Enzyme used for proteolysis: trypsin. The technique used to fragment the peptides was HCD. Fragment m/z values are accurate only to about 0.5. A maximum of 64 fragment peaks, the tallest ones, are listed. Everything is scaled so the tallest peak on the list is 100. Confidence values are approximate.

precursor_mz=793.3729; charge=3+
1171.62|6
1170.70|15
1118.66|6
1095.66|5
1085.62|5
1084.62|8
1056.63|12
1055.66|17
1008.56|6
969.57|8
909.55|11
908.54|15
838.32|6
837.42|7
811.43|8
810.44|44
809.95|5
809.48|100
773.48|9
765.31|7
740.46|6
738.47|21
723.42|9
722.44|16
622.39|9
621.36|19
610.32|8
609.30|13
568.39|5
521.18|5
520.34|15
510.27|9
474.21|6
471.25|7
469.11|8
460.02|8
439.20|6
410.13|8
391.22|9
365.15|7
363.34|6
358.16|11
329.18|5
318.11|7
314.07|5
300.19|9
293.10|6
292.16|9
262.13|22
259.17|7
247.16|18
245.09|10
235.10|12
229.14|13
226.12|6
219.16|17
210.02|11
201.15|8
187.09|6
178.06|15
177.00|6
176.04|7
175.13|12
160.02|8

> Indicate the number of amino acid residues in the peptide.
Residue count: 20.

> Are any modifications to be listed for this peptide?
Nope.

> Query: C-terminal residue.
Arginine (R).

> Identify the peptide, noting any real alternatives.
VFYQAEVEELDFVSTTEESR
Probability: 99%

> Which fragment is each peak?
* 175.13 = y1
* 262.13 = y2
* 391.22 = y3
* 520.34 = y4
* 621.36 = y5
* 722.44 = y6
* 809.48 = y7
* 908.54 = y8
* 1055.66 = y9
* 1170.70 = y10
* 247.16 = b2
* 410.13 = b3
* 609.30 = b5
* 738.47 = b6
* 837.42 = b7
* 1095.66 = b9
* 229.14 = b2-H2O
* 219.16 = a2
* 510.27 = a4
* 521.18 = y4 isotope
* 622.39 = y5 isotope
* 723.42 = y6 isotope
* 1056.63 = y9 isotope
* 1171.62 = y10 isotope

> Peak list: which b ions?
b2, b3, b5, b6, b7 and b9.

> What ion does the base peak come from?
mz=809.48; ion=y7; description=the last 7 residues (STTEESR), charge 1+

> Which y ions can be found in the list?
y1, y2, y3, y4, y5, y6, y7, y8, y9 and y10.

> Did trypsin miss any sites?
The peptide contains none.